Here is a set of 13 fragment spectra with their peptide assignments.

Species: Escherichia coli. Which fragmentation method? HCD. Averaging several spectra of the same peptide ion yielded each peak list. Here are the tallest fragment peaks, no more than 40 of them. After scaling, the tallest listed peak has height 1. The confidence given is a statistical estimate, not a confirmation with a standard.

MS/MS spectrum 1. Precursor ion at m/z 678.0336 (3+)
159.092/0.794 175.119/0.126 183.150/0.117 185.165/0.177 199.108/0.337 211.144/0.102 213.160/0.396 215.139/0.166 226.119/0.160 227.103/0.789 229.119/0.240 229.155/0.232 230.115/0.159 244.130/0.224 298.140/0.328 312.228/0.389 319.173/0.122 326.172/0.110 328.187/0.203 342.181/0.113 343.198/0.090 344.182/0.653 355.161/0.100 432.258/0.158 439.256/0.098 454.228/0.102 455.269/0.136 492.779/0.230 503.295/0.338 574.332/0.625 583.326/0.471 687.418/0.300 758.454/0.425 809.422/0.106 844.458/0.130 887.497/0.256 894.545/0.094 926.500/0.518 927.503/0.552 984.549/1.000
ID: QTLLFSATWPEAIAAISGR
Est. probability: 99%
Not ruled out: none close
Elemental formula: C93H146N24O27
Calculated mass: 2031.0789 Da
Residues the ladder does not order: Q1-T2, L4-W9, S17-G18
What each peak is: 159.092 [imm(W)], 175.119 [y1], 199.108 [int. PE-CO], 215.139 [int. TL], 227.103 [int. PE], 230.115 [b2], 298.140 [int. PEA], 319.173 [y3], 326.172 [b3-NH3], 343.198 [b3], 432.258 [y4], 439.256 [b4-NH3], 492.779 [y10 2+], 503.295 [y5], 574.332 [y6], 687.418 [y7], 758.454 [y8], 844.458 [b8-H2O], 887.497 [y9], 984.549 [y10]

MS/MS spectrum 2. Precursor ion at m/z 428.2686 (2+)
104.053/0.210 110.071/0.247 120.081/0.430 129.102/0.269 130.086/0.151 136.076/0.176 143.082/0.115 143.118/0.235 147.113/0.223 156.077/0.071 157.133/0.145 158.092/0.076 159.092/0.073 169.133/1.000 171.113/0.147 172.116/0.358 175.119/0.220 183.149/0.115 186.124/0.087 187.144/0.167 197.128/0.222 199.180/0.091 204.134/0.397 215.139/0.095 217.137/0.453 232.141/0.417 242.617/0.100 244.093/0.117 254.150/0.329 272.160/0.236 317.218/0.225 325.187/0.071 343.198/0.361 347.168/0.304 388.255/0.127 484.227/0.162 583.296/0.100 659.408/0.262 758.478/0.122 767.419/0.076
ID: PVGTLAIGK
Est. probability: 99%
Not ruled out: none close
Elemental formula: C39H70N10O11
Calculated mass: 854.5226 Da
Residues the ladder does not order: T4-L5
What each peak is: 129.102 [y1-H2O], 130.086 [y1-NH3], 147.113 [y1], 169.133 [a2], 186.124 [y2-H2O], 197.128 [b2], 204.134 [y2], 254.150 [b3], 272.160 [int. GTL], 317.218 [y3], 343.198 [int. GTLA], 388.255 [y4], 659.408 [y7], 758.478 [y8]

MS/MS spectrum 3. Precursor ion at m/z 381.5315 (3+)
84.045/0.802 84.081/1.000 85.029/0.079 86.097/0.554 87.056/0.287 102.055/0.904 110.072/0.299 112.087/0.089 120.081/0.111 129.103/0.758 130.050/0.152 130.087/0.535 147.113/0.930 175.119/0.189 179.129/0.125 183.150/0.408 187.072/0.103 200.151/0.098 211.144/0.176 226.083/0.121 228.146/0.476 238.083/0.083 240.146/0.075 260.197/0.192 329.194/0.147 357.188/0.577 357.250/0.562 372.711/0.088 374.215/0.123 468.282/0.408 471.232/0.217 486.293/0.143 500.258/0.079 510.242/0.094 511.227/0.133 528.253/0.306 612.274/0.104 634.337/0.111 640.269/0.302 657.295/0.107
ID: RAENGEEPIK
Est. probability: 99%
Not ruled out: none close
Elemental formula: C47H79N15O18
Calculated mass: 1141.5728 Da
Residues the ladder does not order: R1-A2
What each peak is: 84.045 [imm(E-H2O)], 84.081 [imm(K-NH3)], 86.097 [imm(L/I)], 87.056 [imm(N)], 102.055 [imm(E)], 112.087 [imm(R-NH3)], 129.103 [y1-H2O], 130.087 [y1-NH3], 147.113 [y1], 179.129 [y3 2+], 183.150 [int. PI-CO], 187.072 [int. GE], 200.151 [a2], 211.144 [int. PI], 228.146 [b2], 260.197 [y2], 329.194 [a3], 357.188 [b3], 357.250 [y3], 468.282 [y4-H2O], 471.232 [b4], 486.293 [y4], 500.258 [a5], 510.242 [b5-H2O], 511.227 [b5-NH3], 528.253 [b5], 640.269 [b6-NH3], 657.295 [b6]

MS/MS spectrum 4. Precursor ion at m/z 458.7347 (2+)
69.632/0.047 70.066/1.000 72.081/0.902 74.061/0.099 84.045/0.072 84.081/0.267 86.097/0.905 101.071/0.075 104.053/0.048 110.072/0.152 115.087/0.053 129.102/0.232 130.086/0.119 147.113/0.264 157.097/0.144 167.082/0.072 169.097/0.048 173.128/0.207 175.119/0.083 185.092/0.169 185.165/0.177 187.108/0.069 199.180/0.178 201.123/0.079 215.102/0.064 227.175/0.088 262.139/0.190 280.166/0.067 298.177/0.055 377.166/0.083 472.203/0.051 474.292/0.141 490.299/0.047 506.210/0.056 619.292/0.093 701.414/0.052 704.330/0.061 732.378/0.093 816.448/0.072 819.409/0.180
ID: PSLLEDDK
Est. probability: 99%
Not ruled out: none close
Elemental formula: C39H65N9O16
Calculated mass: 915.4549 Da
Residues the ladder does not order: none
What each peak is: 70.066 [imm(P)], 84.045 [imm(E-H2O)], 84.081 [imm(K-NH3)], 86.097 [imm(L/I)], 129.102 [y1-H2O], 130.086 [y1-NH3], 147.113 [y1], 157.097 [a2], 167.082 [b2-H2O], 173.128 [int. SL-CO], 185.092 [b2], 199.180 [int. LL-CO], 201.123 [int. SL], 227.175 [int. LL], 262.139 [y2], 280.166 [b3-H2O], 298.177 [b3], 377.166 [y3], 506.210 [y4], 619.292 [y5], 732.378 [y6], 819.409 [y7]

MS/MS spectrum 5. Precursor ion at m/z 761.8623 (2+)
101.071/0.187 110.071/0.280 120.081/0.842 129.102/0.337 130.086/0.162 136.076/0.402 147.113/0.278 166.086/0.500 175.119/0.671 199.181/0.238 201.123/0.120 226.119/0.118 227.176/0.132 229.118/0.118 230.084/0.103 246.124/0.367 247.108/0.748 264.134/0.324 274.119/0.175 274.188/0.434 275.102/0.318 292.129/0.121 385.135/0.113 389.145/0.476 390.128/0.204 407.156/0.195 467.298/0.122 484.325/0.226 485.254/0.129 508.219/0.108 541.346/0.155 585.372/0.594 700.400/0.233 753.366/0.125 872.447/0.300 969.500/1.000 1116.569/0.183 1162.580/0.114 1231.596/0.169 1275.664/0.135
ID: QYDFPGDDTPIVR
Est. probability: 99%
Not ruled out: none close
Elemental formula: C68H99N17O23
Calculated mass: 1521.7100 Da
Residues the ladder does not order: Q1-Y2, G6-D7, P10-I11
What each peak is: 101.071 [a1], 120.081 [imm(F)], 136.076 [imm(Y)], 175.119 [y1], 264.134 [a2], 274.119 [b2-H2O], 274.188 [y2], 275.102 [b2-NH3], 292.129 [b2], 385.135 [int. PGDD], 389.145 [b3-H2O], 390.128 [b3-NH3], 407.156 [b3], 467.298 [y4-NH3], 484.325 [y4], 485.254 [y9 2+], 585.372 [y5], 700.400 [y6], 872.447 [y8], 969.500 [y9], 1116.569 [y10], 1231.596 [y11]

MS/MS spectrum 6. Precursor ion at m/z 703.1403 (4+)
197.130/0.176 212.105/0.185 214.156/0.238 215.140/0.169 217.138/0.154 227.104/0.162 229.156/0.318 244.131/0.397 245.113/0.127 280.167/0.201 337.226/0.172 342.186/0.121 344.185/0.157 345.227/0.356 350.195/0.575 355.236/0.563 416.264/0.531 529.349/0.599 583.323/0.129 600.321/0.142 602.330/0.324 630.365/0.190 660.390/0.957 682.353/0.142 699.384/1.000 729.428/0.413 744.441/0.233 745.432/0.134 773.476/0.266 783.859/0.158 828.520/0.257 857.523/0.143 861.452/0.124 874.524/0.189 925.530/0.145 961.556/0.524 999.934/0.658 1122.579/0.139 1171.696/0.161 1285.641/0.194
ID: QLLPIYDKPMIYYPLSTLMLAGIR
Est. probability: 90%
Not ruled out: none close
Elemental formula: C133H213N29O33S2
Calculated mass: 2808.5322 Da
Residues the ladder does not order: Q1-L3, P4-Y13, P14-L15, G22-R24
What each peak is: 197.130 [int. TL-H2O], 214.156 [a2], 215.140 [int. TL], 244.131 [int. DK], 337.226 [b3-H2O], 342.186 [int. PMI], 345.227 [y3], 355.236 [b3], 416.264 [y4], 529.349 [y5], 660.390 [y6], 773.476 [y7], 874.524 [y8], 961.556 [y9], 1171.696 [y11]

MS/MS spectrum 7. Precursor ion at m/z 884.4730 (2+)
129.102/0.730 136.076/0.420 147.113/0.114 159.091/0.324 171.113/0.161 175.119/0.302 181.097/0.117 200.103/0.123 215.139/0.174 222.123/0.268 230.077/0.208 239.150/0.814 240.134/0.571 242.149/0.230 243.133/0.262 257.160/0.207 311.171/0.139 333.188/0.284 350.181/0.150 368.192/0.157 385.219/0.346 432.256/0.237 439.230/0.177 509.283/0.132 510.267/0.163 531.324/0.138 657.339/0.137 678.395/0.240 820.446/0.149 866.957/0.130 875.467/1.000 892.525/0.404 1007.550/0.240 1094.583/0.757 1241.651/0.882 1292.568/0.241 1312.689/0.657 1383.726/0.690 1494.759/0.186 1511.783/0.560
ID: QKQAAFSDTIFVVGTR
Est. probability: 99%
Not ruled out: none close
Elemental formula: C79H126N22O24
Calculated mass: 1766.9315 Da
Residues the ladder does not order: T9-I10, G14-T15
What each peak is: 175.119 [y1], 200.103 [int. QA], 215.139 [int. TI], 239.150 [b2-H2O], 240.134 [b2-NH3], 257.160 [b2], 333.188 [y3], 368.192 [b3-NH3], 385.219 [b3], 432.256 [y4], 439.230 [b4-NH3], 509.283 [b5-H2O], 510.267 [b5-NH3], 531.324 [y5], 657.339 [b6-NH3], 678.395 [y6], 820.446 [y15 2+], 875.467 [p-H2O 2+], 892.525 [y8], 1007.550 [y9], 1094.583 [y10], 1241.651 [y11], 1312.689 [y12], 1383.726 [y13], 1494.759 [y14-NH3], 1511.783 [y14]

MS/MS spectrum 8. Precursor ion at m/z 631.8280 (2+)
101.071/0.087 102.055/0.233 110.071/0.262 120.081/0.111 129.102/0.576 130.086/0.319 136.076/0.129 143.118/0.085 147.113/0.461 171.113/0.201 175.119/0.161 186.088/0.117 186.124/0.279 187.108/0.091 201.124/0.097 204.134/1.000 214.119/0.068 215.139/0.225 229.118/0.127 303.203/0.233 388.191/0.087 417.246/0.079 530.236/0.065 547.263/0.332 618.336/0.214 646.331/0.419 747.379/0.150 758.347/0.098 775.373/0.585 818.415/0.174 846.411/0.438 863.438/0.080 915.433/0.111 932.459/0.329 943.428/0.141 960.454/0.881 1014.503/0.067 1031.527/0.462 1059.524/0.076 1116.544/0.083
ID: REFNVEANVGK
Est. probability: 99%
Not ruled out: none close
Elemental formula: C54H87N17O18
Calculated mass: 1261.6415 Da
Residues the ladder does not order: R1-N4
What each peak is: 102.055 [imm(E)], 120.081 [imm(F)], 129.102 [y1-H2O], 130.086 [y1-NH3], 147.113 [y1], 186.088 [int. AN], 186.124 [y2-H2O], 187.108 [y2-NH3], 201.124 [int. VE-CO], 204.134 [y2], 214.119 [int. NV], 229.118 [int. VE], 303.203 [y3], 388.191 [b6 2+], 417.246 [y4], 530.236 [b4-NH3], 547.263 [b4], 618.336 [a5], 646.331 [b5], 747.379 [a6], 758.347 [b6-NH3], 775.373 [b6], 818.415 [a7], 846.411 [b7], 932.459 [a8], 943.428 [b8-NH3], 960.454 [b8], 1031.527 [a9], 1059.524 [b9], 1116.544 [b10]

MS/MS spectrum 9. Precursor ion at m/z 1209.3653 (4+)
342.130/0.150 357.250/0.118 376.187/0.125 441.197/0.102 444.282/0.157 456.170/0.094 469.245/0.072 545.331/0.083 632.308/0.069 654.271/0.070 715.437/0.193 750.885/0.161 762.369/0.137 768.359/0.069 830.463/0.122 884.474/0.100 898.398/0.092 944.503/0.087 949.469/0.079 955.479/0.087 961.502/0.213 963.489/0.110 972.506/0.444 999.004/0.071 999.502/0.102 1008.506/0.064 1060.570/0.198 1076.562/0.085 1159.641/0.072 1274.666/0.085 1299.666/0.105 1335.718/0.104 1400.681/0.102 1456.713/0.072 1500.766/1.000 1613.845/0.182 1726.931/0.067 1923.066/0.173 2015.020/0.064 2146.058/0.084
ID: QRYWGAPIPMVTLEDGTVMPTPDDQLPVILPEDVVMDGITSPIK
Est. probability: 90%
Not ruled out: none close
Elemental formula: C217H345N51O67S3
Calculated mass: 4833.4319 Da
Residues the ladder does not order: Q1-A6, P7-I8, P9-V11, T12-V18, P20-L26, P27-V28, P31-E32, G38-I39, P42-K44
What each peak is: 342.130 [int. PED], 357.250 [y3], 441.197 [int. PEDV], 444.282 [y4], 456.170 [int. PDDQ], 545.331 [y5], 654.271 [int. PTPDDQ], 715.437 [y7], 750.885 [y14 2+], 762.369 [b6], 830.463 [y8], 944.503 [a8], 949.469 [b17-H2O 2+], 955.479 [b8-NH3], 961.502 [y9], 972.506 [b8], 999.004 [b18-H2O 2+], 999.502 [b18-NH3 2+], 1060.570 [y10], 1159.641 [y11], 1274.666 [y12], 1299.666 [b11], 1456.713 [b26 2+], 1500.766 [y14], 1613.845 [y15], 1726.931 [y16], 1923.066 [y18], 2015.020 [b18], 2146.058 [b19]

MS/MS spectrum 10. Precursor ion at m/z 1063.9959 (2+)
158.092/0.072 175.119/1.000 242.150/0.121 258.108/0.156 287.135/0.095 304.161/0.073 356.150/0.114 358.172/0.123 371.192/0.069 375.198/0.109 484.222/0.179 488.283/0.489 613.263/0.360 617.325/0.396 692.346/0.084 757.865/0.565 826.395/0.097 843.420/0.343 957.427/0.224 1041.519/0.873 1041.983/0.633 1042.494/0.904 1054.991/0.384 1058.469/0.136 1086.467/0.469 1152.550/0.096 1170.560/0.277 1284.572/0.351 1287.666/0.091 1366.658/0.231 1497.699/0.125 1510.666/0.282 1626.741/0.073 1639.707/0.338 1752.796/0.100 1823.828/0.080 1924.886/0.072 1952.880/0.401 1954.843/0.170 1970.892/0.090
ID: Q(-17.03)MLQEMGREPTPEELAER
Est. probability: 99%
Not ruled out: none close
Elemental formula: C88H143N25O32S2
Calculated mass: 2125.9772 Da
Residues the ladder does not order: Q1-Q4, G7-R8, P10-T11, P12-E13
What each peak is: 158.092 [y1-NH3], 175.119 [y1], 242.150 [int. LQ], 258.108 [int. QE], 287.135 [y2-NH3], 304.161 [y2], 356.150 [int. PEE], 358.172 [y3-NH3], 371.192 [int. LQE], 375.198 [y3], 484.222 [b4], 488.283 [y4], 613.263 [b5], 617.325 [y5], 692.346 [y12 2+], 757.865 [y13 2+], 826.395 [y7-NH3], 843.420 [y7], 957.427 [b8], 1041.519 [y9], 1054.991 [p-H2O 2+], 1058.469 [a9], 1086.467 [b9], 1152.550 [y10-H2O], 1170.560 [y10], 1284.572 [b11], 1366.658 [y12-NH3], 1497.699 [y13-NH3], 1510.666 [b13], 1626.741 [y14-NH3], 1639.707 [b14], 1752.796 [b15], 1823.828 [b16], 1924.886 [a17], 1952.880 [b17]

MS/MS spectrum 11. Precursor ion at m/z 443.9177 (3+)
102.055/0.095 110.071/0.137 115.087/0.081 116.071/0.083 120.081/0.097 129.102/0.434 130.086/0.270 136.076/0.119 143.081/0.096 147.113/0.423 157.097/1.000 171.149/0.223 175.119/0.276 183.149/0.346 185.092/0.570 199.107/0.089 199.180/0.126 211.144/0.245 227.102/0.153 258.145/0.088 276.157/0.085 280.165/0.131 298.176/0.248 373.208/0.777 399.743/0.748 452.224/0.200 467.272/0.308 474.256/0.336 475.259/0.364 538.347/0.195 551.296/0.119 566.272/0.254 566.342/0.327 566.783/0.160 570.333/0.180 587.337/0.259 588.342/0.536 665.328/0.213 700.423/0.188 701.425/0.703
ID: RAAPAVVNVYNR
Est. probability: 99%
Not ruled out: none close
Elemental formula: C58H96N20O16
Calculated mass: 1328.7313 Da
Residues the ladder does not order: R1-A5, Y10-N11
What each peak is: 136.076 [imm(Y)], 175.119 [y1], 452.224 [y3], 467.272 [b5], 538.347 [a6], 551.296 [y4], 566.342 [b6], 665.328 [y5]

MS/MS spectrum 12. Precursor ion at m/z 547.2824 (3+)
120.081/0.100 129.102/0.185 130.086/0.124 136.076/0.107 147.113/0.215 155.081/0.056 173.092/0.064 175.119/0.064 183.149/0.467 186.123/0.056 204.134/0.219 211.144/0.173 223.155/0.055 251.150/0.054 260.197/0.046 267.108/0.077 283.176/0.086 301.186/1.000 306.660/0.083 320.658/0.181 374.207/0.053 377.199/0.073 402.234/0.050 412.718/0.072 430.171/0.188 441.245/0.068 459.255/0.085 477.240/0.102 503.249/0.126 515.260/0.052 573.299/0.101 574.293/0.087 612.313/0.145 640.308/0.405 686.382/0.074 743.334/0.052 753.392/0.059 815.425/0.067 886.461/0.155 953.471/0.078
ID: PLYEHIAELN(+0.98)GTPGK
Est. probability: 99%
Not ruled out: none close
Elemental formula: C74H114N18O24
Calculated mass: 1638.8253 Da
Residues the ladder does not order: P1-L2, L9-N10
What each peak is: 129.102 [y1-H2O], 130.086 [y1-NH3], 136.076 [imm(Y)], 147.113 [y1], 155.081 [int. PG], 183.149 [a2], 186.123 [y2-H2O], 204.134 [y2], 211.144 [b2], 223.155 [int. HI-CO], 251.150 [int. HI], 267.108 [int. EH], 283.176 [y3-H2O], 301.186 [y3], 320.658 [b5 2+], 374.207 [b3], 377.199 [b6 2+], 402.234 [y4], 412.718 [b7 2+], 430.171 [int. YEH], 441.245 [y5-H2O], 459.255 [y5], 477.240 [b8 2+], 503.249 [b4], 612.313 [a5], 640.308 [b5], 753.392 [b6], 953.471 [b8]

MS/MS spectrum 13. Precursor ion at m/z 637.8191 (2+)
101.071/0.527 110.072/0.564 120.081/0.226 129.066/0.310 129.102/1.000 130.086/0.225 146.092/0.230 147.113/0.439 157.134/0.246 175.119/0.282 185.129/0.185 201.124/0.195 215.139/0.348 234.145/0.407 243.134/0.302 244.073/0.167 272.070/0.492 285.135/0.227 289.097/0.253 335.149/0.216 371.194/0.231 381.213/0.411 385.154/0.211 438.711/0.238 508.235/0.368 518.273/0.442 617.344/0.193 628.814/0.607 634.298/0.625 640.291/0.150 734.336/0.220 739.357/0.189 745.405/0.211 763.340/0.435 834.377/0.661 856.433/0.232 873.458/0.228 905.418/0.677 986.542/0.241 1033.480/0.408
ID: QC(+57.02)IQQVHFSK
Est. probability: 99%
Not ruled out: none close
Elemental formula: C55H87N17O16S
Calculated mass: 1273.6237 Da
Residues the ladder does not order: Q1-C2
What each peak is: 101.071 [a1], 110.072 [imm(H)], 120.081 [imm(F)], 129.102 [y1-H2O], 130.086 [y1-NH3], 147.113 [y1], 234.145 [y2], 272.070 [b2-NH3], 285.135 [int. HF], 289.097 [b2], 381.213 [y3], 385.154 [b3-NH3], 438.711 [b7-H2O 2+], 518.273 [y4], 617.344 [y5], 628.814 [p-H2O 2+], 640.291 [b5-H2O], 739.357 [b6-H2O], 745.405 [y6], 856.433 [y7-NH3], 873.458 [y7], 986.542 [y8]